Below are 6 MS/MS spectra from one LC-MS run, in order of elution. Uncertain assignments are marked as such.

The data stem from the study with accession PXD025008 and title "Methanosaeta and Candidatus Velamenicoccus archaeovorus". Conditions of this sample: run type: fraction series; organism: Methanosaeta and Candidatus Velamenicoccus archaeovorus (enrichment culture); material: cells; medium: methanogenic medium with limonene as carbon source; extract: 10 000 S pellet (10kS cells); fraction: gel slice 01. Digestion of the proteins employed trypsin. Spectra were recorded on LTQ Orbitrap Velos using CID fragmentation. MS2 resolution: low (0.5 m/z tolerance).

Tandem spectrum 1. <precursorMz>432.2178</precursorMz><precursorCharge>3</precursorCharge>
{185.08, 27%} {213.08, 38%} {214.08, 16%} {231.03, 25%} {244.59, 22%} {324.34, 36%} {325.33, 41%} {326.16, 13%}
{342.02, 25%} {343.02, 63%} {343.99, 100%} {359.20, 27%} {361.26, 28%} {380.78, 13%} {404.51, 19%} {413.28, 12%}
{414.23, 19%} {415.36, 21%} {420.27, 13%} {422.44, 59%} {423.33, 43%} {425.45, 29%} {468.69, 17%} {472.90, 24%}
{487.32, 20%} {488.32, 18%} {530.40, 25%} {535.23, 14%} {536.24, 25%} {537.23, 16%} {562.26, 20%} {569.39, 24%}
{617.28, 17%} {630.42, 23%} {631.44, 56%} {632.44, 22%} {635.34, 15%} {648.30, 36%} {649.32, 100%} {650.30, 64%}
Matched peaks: 359.20 y3; 530.40 b6; 487.32 y4; 468.69 b9++
Best match: LQSGGSDYQAIR (90%)
Calculated monoisotopic mass: 1293.6313 Da; Error: +0.2 ppm

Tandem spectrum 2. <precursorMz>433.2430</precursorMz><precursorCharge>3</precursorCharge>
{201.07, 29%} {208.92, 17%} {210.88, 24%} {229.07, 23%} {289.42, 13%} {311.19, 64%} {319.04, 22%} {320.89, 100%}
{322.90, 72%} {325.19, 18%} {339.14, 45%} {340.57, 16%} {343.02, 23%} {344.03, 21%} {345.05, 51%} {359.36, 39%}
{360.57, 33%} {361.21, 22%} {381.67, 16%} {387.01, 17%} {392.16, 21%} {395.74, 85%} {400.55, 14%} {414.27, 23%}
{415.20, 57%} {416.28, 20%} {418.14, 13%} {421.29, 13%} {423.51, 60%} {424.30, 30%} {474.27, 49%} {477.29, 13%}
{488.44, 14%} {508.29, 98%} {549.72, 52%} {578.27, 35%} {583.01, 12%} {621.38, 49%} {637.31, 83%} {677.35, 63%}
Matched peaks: 508.29 y4; 395.74 b7++ or y10+++; 311.19 y5++; 677.35 b6; 621.38 y5; 339.14 b6++; 578.27 b5; 361.21 y6++; 421.29 a4; 477.29 b8++
Best match: LHTPEVIYTPK (90%)
Calculated monoisotopic mass: 1296.7078 Da; Error: -0.5 ppm

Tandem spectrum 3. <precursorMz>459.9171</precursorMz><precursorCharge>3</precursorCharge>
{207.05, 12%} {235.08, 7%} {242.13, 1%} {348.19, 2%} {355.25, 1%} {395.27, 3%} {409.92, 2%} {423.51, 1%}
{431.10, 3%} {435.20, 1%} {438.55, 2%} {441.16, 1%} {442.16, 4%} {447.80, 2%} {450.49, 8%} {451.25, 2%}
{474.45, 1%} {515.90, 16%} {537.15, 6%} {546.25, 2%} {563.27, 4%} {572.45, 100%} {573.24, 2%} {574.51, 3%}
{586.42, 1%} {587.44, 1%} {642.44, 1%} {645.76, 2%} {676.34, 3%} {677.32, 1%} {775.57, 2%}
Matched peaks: 572.45 y10++; 515.90 y9++; 207.05 a2; 450.49 y8-H2O++; 235.08 b2; 563.27 y10-H2O++; 395.27 y7++; 546.25 y5; 348.19 b3
Best match: SFLLQDKDGQVK (99%)
Calculated monoisotopic mass: 1376.7300 Da; Error: -0.4 ppm

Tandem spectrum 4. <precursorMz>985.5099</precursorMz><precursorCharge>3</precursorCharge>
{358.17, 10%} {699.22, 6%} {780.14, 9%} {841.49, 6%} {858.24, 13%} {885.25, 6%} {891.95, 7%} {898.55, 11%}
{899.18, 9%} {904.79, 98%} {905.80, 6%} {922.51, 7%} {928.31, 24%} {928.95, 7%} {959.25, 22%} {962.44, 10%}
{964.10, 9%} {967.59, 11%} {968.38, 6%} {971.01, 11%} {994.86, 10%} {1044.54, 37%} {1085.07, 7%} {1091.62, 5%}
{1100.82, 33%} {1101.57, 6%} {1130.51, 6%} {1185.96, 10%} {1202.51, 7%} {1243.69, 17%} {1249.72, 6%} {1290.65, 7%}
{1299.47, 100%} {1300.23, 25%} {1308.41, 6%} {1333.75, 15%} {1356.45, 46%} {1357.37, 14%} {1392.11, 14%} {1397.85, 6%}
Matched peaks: 1299.47 b26++; 904.79 y26+++; 1356.45 y26++ or b27++; 1044.54 y20++; 1100.82 y21++; 928.31 y27+++; 959.25 y18++; 1392.11 y27++; 858.24 y16++; 967.59 b10; 994.86 y19++; 358.17 y3; 1185.96 y23++; 780.14 y15++; 1249.72 b25++; 699.22 b14++; 1091.62 y21-H2O++
Best match: TAAPEDGIIVATTRPETM(ox)LGDTAVAVNPK (90%)
Calculated monoisotopic mass: 2953.5067 Da; Error: +0.4 ppm

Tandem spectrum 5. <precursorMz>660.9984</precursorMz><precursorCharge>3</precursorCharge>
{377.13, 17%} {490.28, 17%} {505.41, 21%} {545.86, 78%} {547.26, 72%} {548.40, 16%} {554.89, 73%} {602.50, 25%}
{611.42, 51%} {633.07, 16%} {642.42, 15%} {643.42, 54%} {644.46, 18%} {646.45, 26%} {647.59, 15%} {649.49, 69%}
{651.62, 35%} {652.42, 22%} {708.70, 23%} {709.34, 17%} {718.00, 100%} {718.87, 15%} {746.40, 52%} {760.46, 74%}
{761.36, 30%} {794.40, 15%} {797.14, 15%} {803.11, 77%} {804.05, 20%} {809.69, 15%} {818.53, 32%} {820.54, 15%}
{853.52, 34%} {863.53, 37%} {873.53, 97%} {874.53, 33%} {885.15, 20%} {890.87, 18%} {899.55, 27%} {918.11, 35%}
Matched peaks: 718.00 b13++; 873.53 y8; 803.11 b15++; 760.46 y7; 554.89 b10++; 547.26 y5; 746.40 b14++; 611.42 b11++; 918.11 b17++; 853.52 b16++; 874.53 y8 isotope; 646.45 y6; 505.41 b9++; 377.13 y3; 490.28 y4; 548.40 y5 isotope
Best match: KSM(ox)PGMMETVLNVGLTEK (50%) or KSMPGMM(ox)ETVLNVGLTEK (25%) or KSMPGM(ox)METVLNVGLTEK (25%)
The peaks do not settle the modification site.

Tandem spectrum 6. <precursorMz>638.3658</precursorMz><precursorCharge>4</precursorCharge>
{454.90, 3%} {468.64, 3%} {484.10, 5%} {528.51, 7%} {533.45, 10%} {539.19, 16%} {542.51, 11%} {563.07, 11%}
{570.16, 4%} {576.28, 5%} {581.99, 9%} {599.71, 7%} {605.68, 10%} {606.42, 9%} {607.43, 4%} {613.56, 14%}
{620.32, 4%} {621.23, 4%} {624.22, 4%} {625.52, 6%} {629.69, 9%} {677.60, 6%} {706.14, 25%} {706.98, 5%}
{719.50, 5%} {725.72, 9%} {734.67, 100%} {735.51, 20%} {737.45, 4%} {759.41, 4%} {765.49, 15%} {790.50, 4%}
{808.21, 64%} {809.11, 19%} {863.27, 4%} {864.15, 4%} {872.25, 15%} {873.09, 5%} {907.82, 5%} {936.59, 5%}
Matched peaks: 734.67 y14++; 808.21 y15++; 706.14 y13++; 539.19 y15+++; 872.25 y16++; 765.49 y22+++; 613.56 y11++; 542.51 b10++; 563.07 y10++; 605.68 y17+++; 606.42 b6-H2O; 581.99 y16+++; 677.60 y12++; 719.50 b7-H2O; 936.59 b9; 624.22 b6; 737.45 b7; 790.50 b8-H2O
Best match: EKPIGVIAQFGGQTPLNIAAELKR (90%)
Calculated monoisotopic mass: 2549.4330 Da; Error: +0.4 ppm